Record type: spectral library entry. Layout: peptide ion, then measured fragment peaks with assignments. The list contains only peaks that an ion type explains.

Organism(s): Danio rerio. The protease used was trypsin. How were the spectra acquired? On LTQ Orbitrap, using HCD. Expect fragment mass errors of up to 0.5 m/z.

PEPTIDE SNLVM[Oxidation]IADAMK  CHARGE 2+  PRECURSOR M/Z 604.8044
mz=130.1; y=0.102; id=y1-NH3 / mz=147.2; y=0.149; id=y1 / mz=185.1; y=0.199; id=b2-NH3 / mz=202.0; y=1.000; id=b2 / mz=315.2; y=0.543; id=b3 / mz=349.2; y=0.128; id=y3 / mz=464.2; y=0.166; id=y4 / mz=465.1; y=0.067; id=y4 M+1 / mz=535.3; y=0.220; id=y5 / mz=648.3; y=0.268; id=y6 /
mz=649.4; y=0.098; id=y6 M+1 / mz=795.3; y=0.751; id=y7 / mz=796.3; y=0.260; id=y7 M+1 / mz=894.4; y=0.427; id=y8 / mz=895.4; y=0.175; id=y8 M+1 / mz=1007.5; y=0.125; id=y9 / mz=1008.5; y=0.066; id=y9 M+1 / mz=1121.6; y=0.015; id=y10
Confidence: very high, 99%

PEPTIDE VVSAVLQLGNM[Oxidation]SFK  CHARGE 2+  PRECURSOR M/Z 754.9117
mz=129.2; y=0.144; id=y1-H2O / mz=147.1; y=0.157; id=y1 / mz=171.2; y=0.356; id=a2 / mz=199.1; y=0.542; id=b2 / mz=258.1; y=0.358; id=a3 / mz=268.2; y=0.226; id=b3-H2O / mz=329.3; y=0.146; id=a4 / mz=339.3; y=0.394; id=b4-H2O / mz=357.1; y=0.475; id=b4 / mz=456.4; y=0.200; id=b5 /
mz=642.4; y=0.145; id=y5 / mz=699.3; y=0.487; id=y6 / mz=700.5; y=0.253; id=y6 M+1 / mz=812.4; y=0.443; id=y7 / mz=813.5; y=0.109; id=y7 M+1 / mz=940.5; y=0.358; id=y8 / mz=941.5; y=0.197; id=y8 M+1 / mz=1053.5; y=1.000; id=y9 / mz=1054.5; y=0.310; id=y9 M+1 / mz=1111.7; y=0.095; id=b11-NH3 /
mz=1152.6; y=0.239; id=y10 / mz=1153.7; y=0.107; id=y10 M+1 / mz=1223.6; y=0.126; id=y11 / mz=1310.7; y=0.350; id=y12 / mz=1311.8; y=0.125; id=y12 M+1
Confidence: very high, 99%

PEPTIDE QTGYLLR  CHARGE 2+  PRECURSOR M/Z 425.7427
mz=136.1; y=0.671; id=Y immonium / mz=175.1; y=0.456; id=y1 / mz=212.1; y=0.183; id=b2-H2O / mz=230.1; y=0.122; id=b2 / mz=271.2; y=0.114; id=y2-NH3 / mz=288.2; y=0.497; id=y2 / mz=384.3; y=0.067; id=y3-NH3 / mz=401.3; y=0.671; id=y3 / mz=402.3; y=0.182; id=y3 M+1 / mz=416.9; y=1.000; id=precursor-H2O²⁺ /
mz=545.3; y=0.081; id=b5-H2O / mz=564.4; y=0.194; id=y4 / mz=565.3; y=0.070; id=y4 M+1 / mz=621.4; y=0.827; id=y5 / mz=622.3; y=0.393; id=y5 M+1 / mz=658.3; y=0.032; id=b6-H2O / mz=722.4; y=0.180; id=y6
Confidence: very high, 99%

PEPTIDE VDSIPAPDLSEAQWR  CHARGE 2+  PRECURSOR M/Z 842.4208
mz=175.1; y=0.107; id=y1 / mz=215.1; y=0.199; id=b2 / mz=284.1; y=0.389; id=b3-H2O / mz=302.2; y=0.332; id=b3 / mz=387.2; y=0.092; id=a4 / mz=397.1; y=0.152; id=b4-H2O / mz=542.5; y=0.123; id=y9-H2O²⁺ or y4-H2O / mz=551.4; y=0.521; id=y9²⁺ / mz=587.0; y=0.140; id=y10²⁺ / mz=635.5; y=0.351; id=y11²⁺ /
mz=671.3; y=0.113; id=y5-H2O / mz=735.9; y=0.090; id=y13²⁺ / mz=776.4; y=0.127; id=y6 / mz=889.5; y=0.150; id=y7 / mz=1004.4; y=0.087; id=y8 / mz=1101.5; y=0.403; id=y9 / mz=1102.5; y=0.317; id=y9 M+1 / mz=1172.6; y=0.061; id=y10 / mz=1269.6; y=1.000; id=y11
Confidence: very high, 99%